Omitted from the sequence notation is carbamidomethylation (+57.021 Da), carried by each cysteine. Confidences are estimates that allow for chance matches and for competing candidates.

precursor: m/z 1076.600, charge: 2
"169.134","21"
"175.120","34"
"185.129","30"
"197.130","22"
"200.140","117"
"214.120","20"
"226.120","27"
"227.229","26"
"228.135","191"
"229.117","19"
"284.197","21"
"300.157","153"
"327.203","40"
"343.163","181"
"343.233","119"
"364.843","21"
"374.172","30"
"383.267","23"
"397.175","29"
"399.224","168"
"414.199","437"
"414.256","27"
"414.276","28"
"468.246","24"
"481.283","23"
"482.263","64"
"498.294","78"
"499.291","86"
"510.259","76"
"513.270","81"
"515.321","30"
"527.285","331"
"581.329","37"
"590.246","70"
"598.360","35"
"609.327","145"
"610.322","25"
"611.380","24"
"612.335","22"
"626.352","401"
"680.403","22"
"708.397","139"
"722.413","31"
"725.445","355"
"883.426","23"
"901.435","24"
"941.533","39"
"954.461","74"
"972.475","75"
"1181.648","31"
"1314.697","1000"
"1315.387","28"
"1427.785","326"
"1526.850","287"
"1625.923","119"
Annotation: 343.233 y3+ +PVK, 414.276 y4+ +A, 515.321 y5+ +T, 941.533 y9+, 609.327 y11++ +FE, 1314.697 y12+ +P, 1427.785 y13+ +L, 1526.850 y14+ +V, 1625.923 y15+ +V, 228.135 b2+ +NI, 343.163 b3+ +D, 414.199 b4+ +A, 527.285 b5+ +L, 626.352 b6+ +V, 498.294 y5-NH3+, 611.380 y6-NH3+, 397.175 b4-NH3+, 510.259 b5-NH3+, 708.397 b7-NH3+, 200.140 a2+, 499.291 a5+, 598.360 a6+, 169.134 int. PV-CO, 185.129 int. AL, 197.130 int. PV, 229.117 int. ID, 284.197 int. ALV, 300.157 int. IDA, 374.172 int. PFE, 383.267 int. ALVV, 399.224 int. DALV, 590.246 int. PFESE
Best candidate: NIDALVVLPFESEPLTAPVK
Confidence in the match: confident
Chemical formula: C100H162N22O30
Cleavages seen: 12 of 19
Taxon: Paracoccus denitrificans
Measured neutral mass: 2151.185 Da
Residues the ladder does not order: N1-I2, F10-E11, S12-L15, P18-K20

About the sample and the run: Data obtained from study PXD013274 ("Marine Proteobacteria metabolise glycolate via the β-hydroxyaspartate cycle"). Source species: Paracoccus denitrificans PD1222. Experimental condition: strain: PD1222; material: cells; time: mid-exponential phase; extract: SDS lysate, tryptic peptides (SP3). Digestion: trypsin. Spectra were acquired on Q Exactive.